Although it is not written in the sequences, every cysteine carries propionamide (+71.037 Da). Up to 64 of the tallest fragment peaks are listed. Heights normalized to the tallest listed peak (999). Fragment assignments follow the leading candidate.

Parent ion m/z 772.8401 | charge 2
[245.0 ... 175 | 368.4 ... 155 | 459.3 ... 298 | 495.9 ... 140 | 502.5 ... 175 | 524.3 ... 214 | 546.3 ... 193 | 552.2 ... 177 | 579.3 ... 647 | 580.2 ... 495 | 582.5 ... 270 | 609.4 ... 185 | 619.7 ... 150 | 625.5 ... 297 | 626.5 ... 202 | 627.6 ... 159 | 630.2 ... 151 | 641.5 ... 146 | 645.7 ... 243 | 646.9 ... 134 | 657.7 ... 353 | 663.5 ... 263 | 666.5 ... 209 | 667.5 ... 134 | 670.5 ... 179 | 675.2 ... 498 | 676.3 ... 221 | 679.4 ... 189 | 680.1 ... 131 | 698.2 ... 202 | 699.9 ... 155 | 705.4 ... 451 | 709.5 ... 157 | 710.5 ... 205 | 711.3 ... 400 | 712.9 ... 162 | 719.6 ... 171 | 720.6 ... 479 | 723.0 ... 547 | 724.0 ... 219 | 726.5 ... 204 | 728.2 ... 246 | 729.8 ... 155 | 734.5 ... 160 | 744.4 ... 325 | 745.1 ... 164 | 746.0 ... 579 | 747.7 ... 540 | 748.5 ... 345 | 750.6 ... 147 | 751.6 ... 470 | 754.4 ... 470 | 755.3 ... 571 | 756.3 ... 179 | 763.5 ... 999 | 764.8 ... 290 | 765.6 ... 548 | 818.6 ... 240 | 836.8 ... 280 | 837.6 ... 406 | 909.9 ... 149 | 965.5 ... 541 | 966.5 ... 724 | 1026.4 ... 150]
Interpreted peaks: y6 (709.5); y9 +SVA (966.5); b5 (579.3); b6 +S (666.5); b7 +V (765.6); b9 +AE (965.5); b13++ (720.6); b8-H2O (818.6)
Possible identities: {"HISQISVAEDDDES": "moderate"}
Measured neutral mass: 1543.666 Da

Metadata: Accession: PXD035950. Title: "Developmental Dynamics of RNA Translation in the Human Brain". Sample organism: Homo sapiens. Cleaved with trypsin. Fragmentation by CID; spectra measured on LTQ Orbitrap Velos. Fragment tolerance: 0.5 m/z.